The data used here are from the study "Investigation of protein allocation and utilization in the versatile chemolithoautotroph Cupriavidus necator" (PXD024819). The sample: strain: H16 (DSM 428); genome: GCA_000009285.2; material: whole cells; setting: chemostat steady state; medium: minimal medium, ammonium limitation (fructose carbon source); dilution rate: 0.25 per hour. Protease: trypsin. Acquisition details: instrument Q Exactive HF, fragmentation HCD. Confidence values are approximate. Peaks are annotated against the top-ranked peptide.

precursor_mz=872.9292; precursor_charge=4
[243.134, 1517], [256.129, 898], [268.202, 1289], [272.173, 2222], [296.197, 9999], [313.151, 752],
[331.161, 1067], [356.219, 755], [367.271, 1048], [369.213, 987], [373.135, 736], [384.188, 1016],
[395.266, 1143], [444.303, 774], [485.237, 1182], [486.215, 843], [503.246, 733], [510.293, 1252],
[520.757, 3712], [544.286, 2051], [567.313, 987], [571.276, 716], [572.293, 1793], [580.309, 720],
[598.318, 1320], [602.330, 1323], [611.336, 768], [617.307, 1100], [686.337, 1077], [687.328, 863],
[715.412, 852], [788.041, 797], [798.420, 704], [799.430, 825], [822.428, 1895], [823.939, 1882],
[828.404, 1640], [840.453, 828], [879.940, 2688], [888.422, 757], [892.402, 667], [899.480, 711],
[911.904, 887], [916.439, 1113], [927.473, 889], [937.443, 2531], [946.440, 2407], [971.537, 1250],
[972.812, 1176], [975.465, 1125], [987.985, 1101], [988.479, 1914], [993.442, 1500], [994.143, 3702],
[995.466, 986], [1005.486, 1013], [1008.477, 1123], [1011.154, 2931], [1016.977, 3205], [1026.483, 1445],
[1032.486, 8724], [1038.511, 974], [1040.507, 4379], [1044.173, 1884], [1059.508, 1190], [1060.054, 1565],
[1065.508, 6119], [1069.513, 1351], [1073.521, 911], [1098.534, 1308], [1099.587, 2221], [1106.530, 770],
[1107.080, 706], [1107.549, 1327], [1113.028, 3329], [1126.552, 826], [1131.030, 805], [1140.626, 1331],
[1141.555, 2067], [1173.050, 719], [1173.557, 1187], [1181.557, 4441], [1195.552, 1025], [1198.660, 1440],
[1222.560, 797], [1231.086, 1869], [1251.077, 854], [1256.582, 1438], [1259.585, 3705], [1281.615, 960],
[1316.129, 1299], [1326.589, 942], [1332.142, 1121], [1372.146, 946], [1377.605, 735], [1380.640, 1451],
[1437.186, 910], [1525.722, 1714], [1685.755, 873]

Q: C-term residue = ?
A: The residue is arginine (R).

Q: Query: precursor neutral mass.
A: Neutral mass: 3487.688 Da; formula: (m/z − 1.00728) × 4.

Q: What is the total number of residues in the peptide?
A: It has 31 residues.

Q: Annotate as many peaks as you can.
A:
y_2: 272.173
y_4: 572.293
y_5: 686.337
y_8: 1040.507
y_8²⁺: 520.757
y_9: 1141.555
y_9²⁺: 571.276
y_10: 1256.582
y_13: 1525.722
y_14: 1685.755
y_15²⁺: 911.904
y_17²⁺: 1016.977
y_18²⁺: 1073.521
y_19²⁺: 1131.030
y_20²⁺: 1195.552
y_21²⁺: 1231.086
y_22²⁺: 1259.585
y_23²⁺: 1316.129
y_24²⁺: 1380.640
y_25²⁺: 1437.186
b_3: 331.161
b_5: 503.246
b_9: 971.537
y_21-NH3²⁺: 1222.560
y_22-NH3²⁺: 1251.077
y_24-NH3²⁺: 1372.146
b_3-H2O: 313.151
b_4-H2O: 384.188
b_5-H2O: 485.237
b_5-NH3: 486.215
b_6-H2O: 598.318
b_8-H2O: 840.453
internal-IIE: 356.219
internal-GAED: 373.135

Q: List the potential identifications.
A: TQTATIIEIGAEDIPLHC[Carbamidomethyl]PTAN[Deamidated]TPAWNYHPR
Probability correct: 99%

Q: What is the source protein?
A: Zinc-finger domain-containing protein (H16_A0560, Q0KE62), residues 2 to 32.